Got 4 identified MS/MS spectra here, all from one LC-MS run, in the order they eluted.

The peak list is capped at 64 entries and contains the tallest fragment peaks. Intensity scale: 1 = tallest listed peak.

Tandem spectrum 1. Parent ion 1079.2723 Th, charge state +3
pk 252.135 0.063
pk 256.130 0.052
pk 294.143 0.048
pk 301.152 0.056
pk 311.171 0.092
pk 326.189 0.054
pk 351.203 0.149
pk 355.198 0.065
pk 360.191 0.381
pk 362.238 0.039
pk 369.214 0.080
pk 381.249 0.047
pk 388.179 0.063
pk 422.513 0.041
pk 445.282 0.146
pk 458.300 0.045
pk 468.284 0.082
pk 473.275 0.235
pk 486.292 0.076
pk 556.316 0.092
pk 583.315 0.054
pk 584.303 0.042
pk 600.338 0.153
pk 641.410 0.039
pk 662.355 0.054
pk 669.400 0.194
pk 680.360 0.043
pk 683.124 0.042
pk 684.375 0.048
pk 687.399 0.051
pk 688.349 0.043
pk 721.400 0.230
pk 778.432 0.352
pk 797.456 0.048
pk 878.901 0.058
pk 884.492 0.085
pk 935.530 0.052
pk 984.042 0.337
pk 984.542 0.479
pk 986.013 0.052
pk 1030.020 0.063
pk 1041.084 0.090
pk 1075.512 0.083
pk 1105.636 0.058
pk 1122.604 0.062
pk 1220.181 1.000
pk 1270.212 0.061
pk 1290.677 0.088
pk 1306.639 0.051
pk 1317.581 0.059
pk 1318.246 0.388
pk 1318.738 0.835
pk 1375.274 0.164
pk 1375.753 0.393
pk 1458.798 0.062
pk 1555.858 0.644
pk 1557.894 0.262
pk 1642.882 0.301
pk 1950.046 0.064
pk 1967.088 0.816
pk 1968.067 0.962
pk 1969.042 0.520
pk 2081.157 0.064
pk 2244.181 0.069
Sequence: VLSSVNPVPVYIPNLSPPANAGITLPTRGYK isolated at M+1
Est. probability: 85%
Competing matches: VLSSVNPVPVYIPN[Deamidated]LSPPANAGITLPTRGYK - 5%
Identified fragments under the best match:
pk 252.135 0.063 [none]
pk 256.130 0.052 [none]
pk 294.143 0.048 [none]
pk 301.152 0.056 [int. SVN]
pk 311.171 0.092 [int. VNP]
pk 326.189 0.054 [none]
pk 351.203 0.149 [none]
pk 355.198 0.065 [none]
pk 360.191 0.381 [int. PVY]
pk 362.238 0.039 [none]
pk 369.214 0.080 [b(4)-H2O]
pk 381.249 0.047 [none]
pk 388.179 0.063 [none]
pk 422.513 0.041 [none]
pk 445.282 0.146 [none]
pk 458.300 0.045 [a(5)]
pk 468.284 0.082 [b(5)-H2O]
pk 473.275 0.235 [int. PVYI]
pk 486.292 0.076 [b(5)]
pk 556.316 0.092 [int. PVPVY]
pk 583.315 0.054 [b(6)-NH3]
pk 584.303 0.042 [none]
pk 600.338 0.153 [b(6)]
pk 641.410 0.039 [none]
pk 662.355 0.054 [none]
pk 669.400 0.194 [int. PVPVYI]
pk 680.360 0.043 [b(7)-NH3]
pk 683.124 0.042 [none]
pk 684.375 0.048 [int. PVYIPN]
pk 687.399 0.051 [none]
pk 688.349 0.043 [none]
pk 721.400 0.230 [y(6)]
pk 778.432 0.352 [y(15)^2+]
pk 797.456 0.048 [none]
pk 878.901 0.058 [none]
pk 884.492 0.085 [none]
pk 935.530 0.052 [y(8)]
pk 984.042 0.337 [y(19)^2+]
pk 984.542 0.479 [y(19)^2+ 13C]
pk 986.013 0.052 [none]
pk 1030.020 0.063 [none]
pk 1041.084 0.090 [none]
pk 1075.512 0.083 [none]
pk 1105.636 0.058 [y(10)]
pk 1122.604 0.062 [none]
pk 1220.181 1.000 [y(23)^2+]
pk 1270.212 0.061 [none]
pk 1290.677 0.088 [none]
pk 1306.639 0.051 [none]
pk 1317.581 0.059 [none]
pk 1318.246 0.388 [y(25)^2+]
pk 1318.738 0.835 [y(25)^2+ 13C]
pk 1375.274 0.164 [y(26)^2+]
pk 1375.753 0.393 [none]
pk 1458.798 0.062 [y(14)]
pk 1555.858 0.644 [y(15)]
pk 1557.894 0.262 [none]
pk 1642.882 0.301 [y(16)]
pk 1950.046 0.064 [y(19)-NH3]
pk 1967.088 0.816 [y(19)]
pk 1968.067 0.962 [none]
pk 1969.042 0.520 [none]
pk 2081.157 0.064 [none]
pk 2244.181 0.069 [none]

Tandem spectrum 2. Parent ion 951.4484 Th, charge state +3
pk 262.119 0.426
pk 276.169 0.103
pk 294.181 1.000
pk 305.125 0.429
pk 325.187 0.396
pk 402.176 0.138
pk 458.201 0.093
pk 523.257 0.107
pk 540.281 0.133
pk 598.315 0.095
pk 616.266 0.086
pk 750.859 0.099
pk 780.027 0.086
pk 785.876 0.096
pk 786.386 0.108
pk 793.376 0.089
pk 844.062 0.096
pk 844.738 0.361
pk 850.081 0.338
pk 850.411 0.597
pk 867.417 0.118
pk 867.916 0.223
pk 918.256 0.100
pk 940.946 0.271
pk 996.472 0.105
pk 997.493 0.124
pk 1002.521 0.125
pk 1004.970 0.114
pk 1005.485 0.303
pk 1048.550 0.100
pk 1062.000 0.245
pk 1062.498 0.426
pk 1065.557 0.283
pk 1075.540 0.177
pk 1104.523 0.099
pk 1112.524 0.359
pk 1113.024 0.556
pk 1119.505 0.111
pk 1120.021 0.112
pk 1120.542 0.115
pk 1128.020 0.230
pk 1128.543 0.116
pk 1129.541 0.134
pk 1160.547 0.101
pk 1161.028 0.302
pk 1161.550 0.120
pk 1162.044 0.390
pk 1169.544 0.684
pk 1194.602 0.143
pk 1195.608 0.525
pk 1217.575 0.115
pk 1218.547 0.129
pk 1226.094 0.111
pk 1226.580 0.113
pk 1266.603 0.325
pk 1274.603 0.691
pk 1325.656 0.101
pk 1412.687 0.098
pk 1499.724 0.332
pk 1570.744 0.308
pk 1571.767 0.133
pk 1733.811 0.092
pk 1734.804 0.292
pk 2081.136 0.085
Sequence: [Carbamyl]-FNPLNTNQFYASSMEGTTRLQDFK
Est. probability: 99%
Identified fragments:
pk 262.119 0.426 [none]
pk 276.169 0.103 [y(2)-H2O]
pk 294.181 1.000 [y(2)]
pk 305.125 0.429 [b(2)]
pk 325.187 0.396 [int. NPL]
pk 402.176 0.138 [b(3)]
pk 458.201 0.093 [int. NTNQ]
pk 523.257 0.107 [none]
pk 540.281 0.133 [int. PLNTN]
pk 598.315 0.095 [none]
pk 616.266 0.086 [none]
pk 750.859 0.099 [none]
pk 780.027 0.086 [none]
pk 785.876 0.096 [y(14)^2+]
pk 786.386 0.108 [none]
pk 793.376 0.089 [none]
pk 844.062 0.096 [none]
pk 844.738 0.361 [none]
pk 850.081 0.338 [y(22)^3+]
pk 850.411 0.597 [y(22)^3+ 13C]
pk 867.417 0.118 [y(15)^2+]
pk 867.916 0.223 [y(15)^2+ 13C]
pk 918.256 0.100 [none]
pk 940.946 0.271 [y(16)^2+]
pk 996.472 0.105 [y(17)-NH3^2+]
pk 997.493 0.124 [none]
pk 1002.521 0.125 [none]
pk 1004.970 0.114 [y(17)^2+]
pk 1005.485 0.303 [none]
pk 1048.550 0.100 [y(9)-NH3]
pk 1062.000 0.245 [y(18)^2+]
pk 1062.498 0.426 [y(18)^2+ 13C]
pk 1065.557 0.283 [y(9)]
pk 1075.540 0.177 [none]
pk 1104.523 0.099 [none]
pk 1112.524 0.359 [y(19)^2+]
pk 1113.024 0.556 [y(19)^2+ 13C]
pk 1119.505 0.111 [b(9)]
pk 1120.021 0.112 [none]
pk 1120.542 0.115 [none]
pk 1128.020 0.230 [none]
pk 1128.543 0.116 [none]
pk 1129.541 0.134 [none]
pk 1160.547 0.101 [y(20)-H2O^2+]
pk 1161.028 0.302 [y(20)-NH3^2+]
pk 1161.550 0.120 [none]
pk 1162.044 0.390 [none]
pk 1169.544 0.684 [y(20)^2+]
pk 1194.602 0.143 [y(10)]
pk 1195.608 0.525 [none]
pk 1217.575 0.115 [y(21)-NH3^2+]
pk 1218.547 0.129 [none]
pk 1226.094 0.111 [y(21)^2+]
pk 1226.580 0.113 [none]
pk 1266.603 0.325 [none]
pk 1274.603 0.691 [y(22)^2+]
pk 1325.656 0.101 [y(11)]
pk 1412.687 0.098 [y(12)]
pk 1499.724 0.332 [y(13)]
pk 1570.744 0.308 [y(14)]
pk 1571.767 0.133 [none]
pk 1733.811 0.092 [y(15)]
pk 1734.804 0.292 [none]
pk 2081.136 0.085 [none]

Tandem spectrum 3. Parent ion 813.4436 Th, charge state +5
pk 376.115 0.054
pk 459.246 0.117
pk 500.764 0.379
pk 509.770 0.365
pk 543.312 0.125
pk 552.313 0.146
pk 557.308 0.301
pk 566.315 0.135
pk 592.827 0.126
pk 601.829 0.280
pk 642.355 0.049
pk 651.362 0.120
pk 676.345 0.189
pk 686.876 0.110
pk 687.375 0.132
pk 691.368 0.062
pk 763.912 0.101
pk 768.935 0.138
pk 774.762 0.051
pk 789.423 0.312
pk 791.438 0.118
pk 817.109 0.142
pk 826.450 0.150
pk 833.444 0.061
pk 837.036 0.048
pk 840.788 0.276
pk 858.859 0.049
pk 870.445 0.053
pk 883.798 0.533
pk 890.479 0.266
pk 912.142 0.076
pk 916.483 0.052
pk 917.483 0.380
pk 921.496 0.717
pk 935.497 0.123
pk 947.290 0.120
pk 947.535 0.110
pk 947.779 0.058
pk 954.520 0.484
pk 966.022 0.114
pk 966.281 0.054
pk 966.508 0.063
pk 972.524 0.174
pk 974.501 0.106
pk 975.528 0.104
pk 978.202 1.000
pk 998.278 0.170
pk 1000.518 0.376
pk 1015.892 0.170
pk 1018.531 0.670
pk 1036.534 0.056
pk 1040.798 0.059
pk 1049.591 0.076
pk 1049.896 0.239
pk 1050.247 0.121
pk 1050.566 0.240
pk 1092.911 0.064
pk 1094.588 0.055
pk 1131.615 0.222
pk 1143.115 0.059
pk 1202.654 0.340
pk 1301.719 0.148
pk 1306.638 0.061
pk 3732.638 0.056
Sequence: DYQRLLQTIAVLEAQRSQAVQDLESLGRHQREALK
Est. probability: 90%
Identified fragments:
pk 376.115 0.054 [none]
pk 459.246 0.117 [b(7)^2+]
pk 500.764 0.379 [b(8)-H2O^2+]
pk 509.770 0.365 [b(8)^2+]
pk 543.312 0.125 [none]
pk 552.313 0.146 [none]
pk 557.308 0.301 [b(9)-H2O^2+]
pk 566.315 0.135 [b(9)^2+]
pk 592.827 0.126 [b(10)-H2O^2+]
pk 601.829 0.280 [b(10)^2+]
pk 642.355 0.049 [b(11)-H2O^2+]
pk 651.362 0.120 [b(11)^2+]
pk 676.345 0.189 [b(5)]
pk 686.876 0.110 [none]
pk 687.375 0.132 [none]
pk 691.368 0.062 [none]
pk 763.912 0.101 [b(13)-NH3^2+]
pk 768.935 0.138 [y(13)^2+]
pk 774.762 0.051 [none]
pk 789.423 0.312 [b(6)]
pk 791.438 0.118 [none]
pk 817.109 0.142 [y(21)^3+]
pk 826.450 0.150 [y(14)^2+]
pk 833.444 0.061 [none]
pk 837.036 0.048 [none]
pk 840.788 0.276 [y(22)^3+]
pk 858.859 0.049 [none]
pk 870.445 0.053 [none]
pk 883.798 0.533 [y(23)^3+]
pk 890.479 0.266 [y(15)^2+]
pk 912.142 0.076 [none]
pk 916.483 0.052 [none]
pk 917.483 0.380 [b(7)]
pk 921.496 0.717 [y(24)^3+]
pk 935.497 0.123 [none]
pk 947.290 0.120 [none]
pk 947.535 0.110 [none]
pk 947.779 0.058 [none]
pk 954.520 0.484 [y(25)^3+]
pk 966.022 0.114 [none]
pk 966.281 0.054 [none]
pk 966.508 0.063 [none]
pk 972.524 0.174 [none]
pk 974.501 0.106 [none]
pk 975.528 0.104 [y(17)^2+]
pk 978.202 1.000 [y(26)^3+]
pk 998.278 0.170 [none]
pk 1000.518 0.376 [b(8)-H2O]
pk 1015.892 0.170 [y(27)^3+]
pk 1018.531 0.670 [b(8)]
pk 1036.534 0.056 [none]
pk 1040.798 0.059 [none]
pk 1049.591 0.076 [y(28)^3+]
pk 1049.896 0.239 [none]
pk 1050.247 0.121 [none]
pk 1050.566 0.240 [none]
pk 1092.911 0.064 [none]
pk 1094.588 0.055 [none]
pk 1131.615 0.222 [b(9)]
pk 1143.115 0.059 [none]
pk 1202.654 0.340 [b(10)]
pk 1301.719 0.148 [b(11)]
pk 1306.638 0.061 [none]
pk 3732.638 0.056 [none]

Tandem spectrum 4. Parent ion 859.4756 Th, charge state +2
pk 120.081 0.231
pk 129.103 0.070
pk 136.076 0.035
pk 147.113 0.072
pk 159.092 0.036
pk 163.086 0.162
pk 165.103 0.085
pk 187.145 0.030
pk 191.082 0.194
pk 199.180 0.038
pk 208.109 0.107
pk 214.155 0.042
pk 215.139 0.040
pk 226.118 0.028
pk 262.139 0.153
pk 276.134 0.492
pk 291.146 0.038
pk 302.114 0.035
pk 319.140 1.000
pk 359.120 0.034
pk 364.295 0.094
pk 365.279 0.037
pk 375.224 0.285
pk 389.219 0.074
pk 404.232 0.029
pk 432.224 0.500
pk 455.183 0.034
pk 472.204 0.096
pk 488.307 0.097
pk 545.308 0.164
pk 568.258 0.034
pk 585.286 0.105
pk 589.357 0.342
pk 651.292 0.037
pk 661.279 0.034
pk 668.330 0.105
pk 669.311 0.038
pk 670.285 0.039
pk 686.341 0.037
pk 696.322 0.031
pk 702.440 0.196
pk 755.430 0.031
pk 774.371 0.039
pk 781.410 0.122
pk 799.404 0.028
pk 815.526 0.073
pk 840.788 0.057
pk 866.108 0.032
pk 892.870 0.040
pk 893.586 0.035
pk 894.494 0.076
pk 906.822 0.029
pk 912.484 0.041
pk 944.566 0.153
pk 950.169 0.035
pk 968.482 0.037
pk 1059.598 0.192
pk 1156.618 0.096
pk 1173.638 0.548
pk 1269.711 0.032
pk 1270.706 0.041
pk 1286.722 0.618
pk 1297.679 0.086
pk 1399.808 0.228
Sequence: [Carbamyl]-FQILNDEIITILDK
Est. probability: 99%
Identified fragments:
pk 120.081 0.231 [immonium F]
pk 129.103 0.070 [y(1)-H2O]
pk 136.076 0.035 [none]
pk 147.113 0.072 [y(1)]
pk 159.092 0.036 [none]
pk 163.086 0.162 [a(1)]
pk 165.103 0.085 [none]
pk 187.145 0.030 [int. IT-CO]
pk 191.082 0.194 [b(1)]
pk 199.180 0.038 [none]
pk 208.109 0.107 [none]
pk 214.155 0.042 [none]
pk 215.139 0.040 [int. IT]
pk 226.118 0.028 [none]
pk 262.139 0.153 [y(2)]
pk 276.134 0.492 [none]
pk 291.146 0.038 [a(2)]
pk 302.114 0.035 [b(2)-NH3]
pk 319.140 1.000 [b(2)]
pk 359.120 0.034 [int. NDE]
pk 364.295 0.094 [none]
pk 365.279 0.037 [none]
pk 375.224 0.285 [y(3)]
pk 389.219 0.074 [none]
pk 404.232 0.029 [a(3)]
pk 432.224 0.500 [b(3)]
pk 455.183 0.034 [none]
pk 472.204 0.096 [int. LNDE]
pk 488.307 0.097 [y(4)]
pk 545.308 0.164 [b(4)]
pk 568.258 0.034 [none]
pk 585.286 0.105 [none]
pk 589.357 0.342 [y(5)]
pk 651.292 0.037 [none]
pk 661.279 0.034 [none]
pk 668.330 0.105 [none]
pk 669.311 0.038 [none]
pk 670.285 0.039 [none]
pk 686.341 0.037 [none]
pk 696.322 0.031 [none]
pk 702.440 0.196 [y(6)]
pk 755.430 0.031 [y(13)-H2O^2+]
pk 774.371 0.039 [none]
pk 781.410 0.122 [none]
pk 799.404 0.028 [none]
pk 815.526 0.073 [y(7)]
pk 840.788 0.057 [none]
pk 866.108 0.032 [none]
pk 892.870 0.040 [none]
pk 893.586 0.035 [none]
pk 894.494 0.076 [none]
pk 906.822 0.029 [none]
pk 912.484 0.041 [none]
pk 944.566 0.153 [y(8)]
pk 950.169 0.035 [none]
pk 968.482 0.037 [none]
pk 1059.598 0.192 [y(9)]
pk 1156.618 0.096 [y(10)-NH3]
pk 1173.638 0.548 [y(10)]
pk 1269.711 0.032 [none]
pk 1270.706 0.041 [none]
pk 1286.722 0.618 [y(11)]
pk 1297.679 0.086 [none]
pk 1399.808 0.228 [y(12)]

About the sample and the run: The sample was taken from Homo sapiens. Digested with trypsin. The technique used to fragment the peptides was HCD.